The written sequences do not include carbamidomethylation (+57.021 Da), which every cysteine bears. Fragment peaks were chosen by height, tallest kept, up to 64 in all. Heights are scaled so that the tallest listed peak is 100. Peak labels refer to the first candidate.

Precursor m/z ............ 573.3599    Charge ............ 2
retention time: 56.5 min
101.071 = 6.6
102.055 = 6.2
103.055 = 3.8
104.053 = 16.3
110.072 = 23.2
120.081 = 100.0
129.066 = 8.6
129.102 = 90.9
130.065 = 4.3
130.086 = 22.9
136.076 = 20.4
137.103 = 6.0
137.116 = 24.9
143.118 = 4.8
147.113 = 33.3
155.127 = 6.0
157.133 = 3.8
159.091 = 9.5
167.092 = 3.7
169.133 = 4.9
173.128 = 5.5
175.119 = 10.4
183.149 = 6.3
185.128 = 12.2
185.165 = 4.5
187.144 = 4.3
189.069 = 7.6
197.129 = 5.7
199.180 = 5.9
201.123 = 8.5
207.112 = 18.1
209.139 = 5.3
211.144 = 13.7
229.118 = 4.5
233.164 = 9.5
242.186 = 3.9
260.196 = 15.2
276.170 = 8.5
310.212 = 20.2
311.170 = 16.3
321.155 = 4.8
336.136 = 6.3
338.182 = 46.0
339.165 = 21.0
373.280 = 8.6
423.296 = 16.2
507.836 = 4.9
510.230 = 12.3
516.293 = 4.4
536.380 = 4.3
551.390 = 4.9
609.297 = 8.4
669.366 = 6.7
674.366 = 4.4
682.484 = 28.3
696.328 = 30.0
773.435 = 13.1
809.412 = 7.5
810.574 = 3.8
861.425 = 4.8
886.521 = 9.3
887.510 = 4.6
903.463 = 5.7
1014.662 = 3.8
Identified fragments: {"immonium M": 104.053, "immonium F": 120.081, "y1-H2O": 129.102, "y1-NH3": 130.086, "y1": 147.113, "b2": 189.069, "y2-H2O": 242.186, "y2": 260.196, "int(PLV)": 310.212, "b3": 336.136, "y3": 373.280, "int(PLVL)": 423.296, "y9++": 507.836, "int(PLVLL)": 536.380, "b6": 674.366, "y6": 682.484, "b7": 773.435, "y7": 810.574, "b8": 886.521, "y9": 1014.662}
Assignment: MGFKPLVLLK [0.99]
Precursor mass error: +0.9 ppm
Share of listed intensity explained: 49%
Cleavages seen: 8 of 9
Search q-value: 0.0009
Protein: X-ray repair cross-complementing protein 6 (XRCC6, P12956)
Taxon: Homo sapiens
Specificity: one end was not made by the enzyme
Stretches of unproven order: P5-L6

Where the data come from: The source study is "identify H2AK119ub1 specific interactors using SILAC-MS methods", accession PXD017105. The material is from Homo sapiens. Sample conditions: strain: HEK293T; material: nuclear extract pull-down; extract: mononucleosome pull-down, in-gel digest; bait: H2AK119ub1 mononucleosome and unmodified H2A mononucleosome mixed. The enzyme used for digestion was trypsin. MS instrument: Q Exactive | fragmentation: HCD.